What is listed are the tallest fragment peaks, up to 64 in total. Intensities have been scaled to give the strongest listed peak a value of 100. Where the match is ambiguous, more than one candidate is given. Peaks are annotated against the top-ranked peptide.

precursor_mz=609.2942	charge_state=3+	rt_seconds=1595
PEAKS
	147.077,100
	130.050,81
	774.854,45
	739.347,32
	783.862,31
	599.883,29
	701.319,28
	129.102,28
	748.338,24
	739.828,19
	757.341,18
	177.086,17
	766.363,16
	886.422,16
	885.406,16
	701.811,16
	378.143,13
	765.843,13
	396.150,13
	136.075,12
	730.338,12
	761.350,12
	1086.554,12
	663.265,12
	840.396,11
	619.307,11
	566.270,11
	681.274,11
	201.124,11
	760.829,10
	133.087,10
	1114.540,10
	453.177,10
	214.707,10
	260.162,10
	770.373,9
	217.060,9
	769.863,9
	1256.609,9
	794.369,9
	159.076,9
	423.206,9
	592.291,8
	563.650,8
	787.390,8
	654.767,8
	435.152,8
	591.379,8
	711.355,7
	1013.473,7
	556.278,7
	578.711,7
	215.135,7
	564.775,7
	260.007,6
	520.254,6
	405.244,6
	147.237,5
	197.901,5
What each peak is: 147.077 y1 | 260.162 y2 | 396.150 b3 | 453.177 b4 | 566.270 b5 | 681.274 b6 | 794.369 b7 | 748.338 b15(2+) | 783.862 b16(2+) | 840.396 b17(2+) | 130.050 y1-NH3 | 886.422 y9-H2O | 564.775 y12-NH3(2+) | 378.143 b3-H2O | 435.152 b4-H2O | 663.265 b6-H2O | 739.347 b15-H2O(2+) | 739.828 b15-NH3(2+) | 774.854 b16-H2O(2+) | 766.363 a7 | 159.076 int. AS | 423.206 int. HGID
ID: EEHGIDLAGSDRGASALQ
Est. probability: 0.90
Modified residues: none
Monoisotopic mass: 1824.8602 Da
Precursor mass error: +0.3 ppm
Matched intensity: 54%
Bond coverage: 8 of 17
Neutral mass: 1824.861 Da

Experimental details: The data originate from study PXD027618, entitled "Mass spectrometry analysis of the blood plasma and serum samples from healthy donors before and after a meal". Sample source (organism): Homo sapiens. Experimental condition: material: blood serum; clinical group: healthy; extract: endogenous peptides (below 10 kDa ultrafiltrate, C18 desalted). Note that the peptides were measured with no protease digestion. The measurements were made on Q Exactive HF.